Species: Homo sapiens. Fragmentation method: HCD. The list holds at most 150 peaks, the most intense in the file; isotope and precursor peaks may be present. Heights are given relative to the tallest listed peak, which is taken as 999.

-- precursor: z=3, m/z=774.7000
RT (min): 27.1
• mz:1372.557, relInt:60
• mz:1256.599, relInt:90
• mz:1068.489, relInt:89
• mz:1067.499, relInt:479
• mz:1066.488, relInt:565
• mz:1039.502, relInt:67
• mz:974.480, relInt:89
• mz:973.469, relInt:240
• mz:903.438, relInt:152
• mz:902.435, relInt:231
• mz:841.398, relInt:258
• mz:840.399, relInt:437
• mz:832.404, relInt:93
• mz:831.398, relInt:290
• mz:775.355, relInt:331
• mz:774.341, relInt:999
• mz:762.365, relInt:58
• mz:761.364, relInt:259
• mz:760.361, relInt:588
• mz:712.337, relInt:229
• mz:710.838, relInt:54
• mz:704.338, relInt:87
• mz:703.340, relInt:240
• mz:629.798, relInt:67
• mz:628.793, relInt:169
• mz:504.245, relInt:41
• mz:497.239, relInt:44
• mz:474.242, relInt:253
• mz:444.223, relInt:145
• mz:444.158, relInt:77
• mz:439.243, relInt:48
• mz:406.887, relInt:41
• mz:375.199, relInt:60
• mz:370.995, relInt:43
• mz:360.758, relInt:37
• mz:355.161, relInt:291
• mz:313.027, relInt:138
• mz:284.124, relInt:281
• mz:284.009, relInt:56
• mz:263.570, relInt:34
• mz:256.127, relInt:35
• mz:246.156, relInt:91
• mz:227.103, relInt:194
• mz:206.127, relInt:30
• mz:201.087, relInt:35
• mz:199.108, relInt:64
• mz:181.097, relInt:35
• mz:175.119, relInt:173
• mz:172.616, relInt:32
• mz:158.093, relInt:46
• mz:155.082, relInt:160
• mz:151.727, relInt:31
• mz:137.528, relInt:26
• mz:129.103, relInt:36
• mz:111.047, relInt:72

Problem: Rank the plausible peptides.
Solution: RGPGASGEQPEPGEAAAGGAAEEAR (confidence 0.99)

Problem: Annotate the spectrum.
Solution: 155.082: internal GP, 158.093: y1-17, 175.119: y1, 199.108: internal PE-28, 201.087: internal EA, 227.103: internal PE, 246.156: y2, 284.124: internal EPG, 355.161: internal EQP, 375.199: y3, 439.243: b5, 497.239: internal PGEAAA, 504.245: y4, 628.793: y14^2+, 703.340: y7, 704.338: y7 isotope, 710.838: b15^2+, 712.337: b8, 760.361: y8, 761.364: y8 isotope, 762.365: y8 2nd isotope, 831.398: y9, 832.404: y9 isotope, 840.399: b9, 841.398: b9 isotope, 902.435: y10, 903.438: y10 isotope, 973.469: y11, 974.480: y11 isotope, 1066.488: b11, 1067.499: b11 isotope, 1256.599: y14